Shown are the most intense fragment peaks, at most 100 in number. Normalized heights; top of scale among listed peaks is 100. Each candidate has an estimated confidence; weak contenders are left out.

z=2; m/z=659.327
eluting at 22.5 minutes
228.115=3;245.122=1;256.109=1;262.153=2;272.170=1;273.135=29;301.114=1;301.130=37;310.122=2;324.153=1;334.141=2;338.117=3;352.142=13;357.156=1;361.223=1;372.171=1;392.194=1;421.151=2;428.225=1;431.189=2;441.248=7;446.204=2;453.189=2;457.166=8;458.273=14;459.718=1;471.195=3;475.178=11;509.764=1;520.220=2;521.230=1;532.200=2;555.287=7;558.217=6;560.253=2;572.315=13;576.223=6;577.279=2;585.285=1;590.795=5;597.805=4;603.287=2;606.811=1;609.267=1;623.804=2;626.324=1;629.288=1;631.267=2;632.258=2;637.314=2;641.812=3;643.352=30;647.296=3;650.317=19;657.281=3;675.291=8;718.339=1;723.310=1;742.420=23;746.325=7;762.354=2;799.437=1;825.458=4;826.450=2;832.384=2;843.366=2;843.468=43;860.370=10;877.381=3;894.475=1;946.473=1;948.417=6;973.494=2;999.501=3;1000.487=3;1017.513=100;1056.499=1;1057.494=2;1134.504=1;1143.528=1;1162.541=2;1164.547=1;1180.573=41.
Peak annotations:
- 262.15: y2 +SR
- 361.22: y3 +V
- 458.27: y4 +P
- 572.32: y5 +N
- 643.35: y6 +A
- 742.42: y7 +V
- 843.47: y8 +T
- 1017.51: y9 +C[+71.0371]
- 1180.57: y10 +Y
- 590.80: y10^2+
- 301.13: b2 +HY
- 475.18: b3 +C[+71.0371]
- 576.22: b4 +T
- 675.29: b5 +V
- 746.33: b6 +A
- 860.37: b7 +N
- 1056.50: b9 +PV
- 1143.53: b10 +S
- 245.12: y2-NH3
- 441.25: y4-NH3
- 555.29: y5-NH3
- 626.32: y6-NH3
- 825.46: y8-H2O
- 826.45: y8-NH3
- 999.50: y9-H2O
- 1000.49: y9-NH3
- 457.17: b3-H2O
- 558.22: b4-H2O
- 657.28: b5-H2O
- 273.14: a2
- 647.30: a5
- 718.34: a6
- 650.32: parent-H2O^2+
- 310.12: internal YC[+71.0371]-CO
- 338.12: internal YC[+71.0371]
- 446.20: internal C[+71.0371]TVA
Candidate peptides: {"HYC[+71.0371]TVANPVSR": "99%"}
Monoisotopic mass: 1316.6296 Da; Explained intensity: 83%; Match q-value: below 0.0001; Taxon: Homo sapiens; Neutral mass: 1316.639 Da; Stretches of unproven order: none

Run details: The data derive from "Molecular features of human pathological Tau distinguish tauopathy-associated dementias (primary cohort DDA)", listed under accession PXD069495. Sampled organism(s): Homo sapiens. Conditions of this sample: material: cerebral cortex; clinical group: Alzheimer disease; extract: sarkosyl-insoluble fraction. The proteins were cleaved with trypsin. MS used: timsTOF Pro.